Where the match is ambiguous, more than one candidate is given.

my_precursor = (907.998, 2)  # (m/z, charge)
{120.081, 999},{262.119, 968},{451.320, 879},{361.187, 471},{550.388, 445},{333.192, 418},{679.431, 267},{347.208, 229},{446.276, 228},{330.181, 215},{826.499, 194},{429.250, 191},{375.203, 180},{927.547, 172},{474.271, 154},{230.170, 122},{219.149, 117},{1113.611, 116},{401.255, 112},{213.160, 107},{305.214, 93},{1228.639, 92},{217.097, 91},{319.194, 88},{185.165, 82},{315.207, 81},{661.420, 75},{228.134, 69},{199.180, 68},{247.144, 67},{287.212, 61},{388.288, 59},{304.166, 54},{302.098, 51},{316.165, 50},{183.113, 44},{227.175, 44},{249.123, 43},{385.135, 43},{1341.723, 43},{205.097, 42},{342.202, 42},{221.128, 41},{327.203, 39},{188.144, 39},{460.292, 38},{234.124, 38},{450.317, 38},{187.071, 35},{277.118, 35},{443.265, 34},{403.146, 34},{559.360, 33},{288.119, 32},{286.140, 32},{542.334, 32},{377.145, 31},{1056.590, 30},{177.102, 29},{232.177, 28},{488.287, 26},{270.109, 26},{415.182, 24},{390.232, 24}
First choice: GGFVLLDGETFEVK(tmtpro) (0.99)
Mods: a TMTpro tag on K14; Formula: C78[13C]7H132N16[15N]2O25; Monoisotopic mass: 1813.9787 Da; Protein: Methanethiol oxidase (SELENBP1, Q13228); Position in protein: 161-174; Species: Homo sapiens
Fragment annotation: 451.320 is y(1) | 550.388 is y(2) | 679.431 is y(3) | 826.499 is y(4) | 927.547 is y(5) | 1056.590 is y(6) | 1113.611 is y(7) | 1228.639 is y(8) | 1341.723 is y(9) | 262.119 is b(3) | 361.187 is b(4) | 474.271 is b(5) | 661.420 is y(3)-H2O | 234.124 is a(3) | 333.192 is a(4) | 446.276 is a(5) | 177.102 is GF-CO internal | 185.165 is VL-CO internal | 187.071 is GE internal | 199.180 is LL-CO internal | 205.097 is GF internal | 213.160 is VL internal | 219.149 is FV-CO internal | 221.128 is TF-CO internal | 227.175 is LL internal | 247.144 is FV internal | 249.123 is TF internal | 270.109 is GET-H2O internal | 277.118 is FE internal | 286.140 is LDG internal | 288.119 is GET internal | 302.098 is DGE internal | 304.166 is GFV internal | 342.202 is LLD internal | 403.146 is DGET internal | 415.182 is LDGE internal | 120.081 is immonium F | 305.214 is tag ion

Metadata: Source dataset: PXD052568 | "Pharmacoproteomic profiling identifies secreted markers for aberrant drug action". Sample species: Homo sapiens. Sample details: strain: HepaRG. Digested with trypsin.